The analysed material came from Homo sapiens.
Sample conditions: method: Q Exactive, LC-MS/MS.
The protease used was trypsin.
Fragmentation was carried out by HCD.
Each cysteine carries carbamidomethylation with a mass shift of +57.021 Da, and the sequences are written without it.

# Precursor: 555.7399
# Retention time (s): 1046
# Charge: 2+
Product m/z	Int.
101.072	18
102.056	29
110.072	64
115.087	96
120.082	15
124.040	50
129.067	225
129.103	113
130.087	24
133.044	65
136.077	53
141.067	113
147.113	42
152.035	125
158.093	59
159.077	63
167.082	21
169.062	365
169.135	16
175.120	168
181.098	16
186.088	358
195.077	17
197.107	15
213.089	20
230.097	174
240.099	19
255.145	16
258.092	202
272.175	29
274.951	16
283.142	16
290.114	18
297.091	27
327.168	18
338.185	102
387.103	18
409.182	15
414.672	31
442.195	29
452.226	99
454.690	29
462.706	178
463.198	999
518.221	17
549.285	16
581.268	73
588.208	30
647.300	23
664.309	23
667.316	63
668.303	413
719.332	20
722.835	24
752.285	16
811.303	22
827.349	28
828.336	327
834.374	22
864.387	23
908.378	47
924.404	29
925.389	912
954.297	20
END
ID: GQPCSQ[Deamidated]NYR, very high
Theoretical neutral mass: 1109.4560 Da
Precursor error: +8.3 ppm
Backbone bonds with an ion: 7 of 8
Organism: Homo sapiens
Order taken from the database: G1-Q2
Marked peaks:
463.198  y7^2
925.389  y7
668.303  y5
169.062  b2-NH3
186.088  b2
828.336  y6
258.092  internal PC
230.097  internal PC-CO
175.120  y1
338.185  y2
452.226  y3
581.268  y4
133.044  C(cam) immonium
158.093  a2
136.077  Y immonium
414.672  y6^2
588.208  internal PCSQ[Deamidated]N
454.690  y7-NH3^2
811.303  y6-NH3
101.072  Q immonium
518.221  y8-H2O^2
283.142  b3
255.145  a3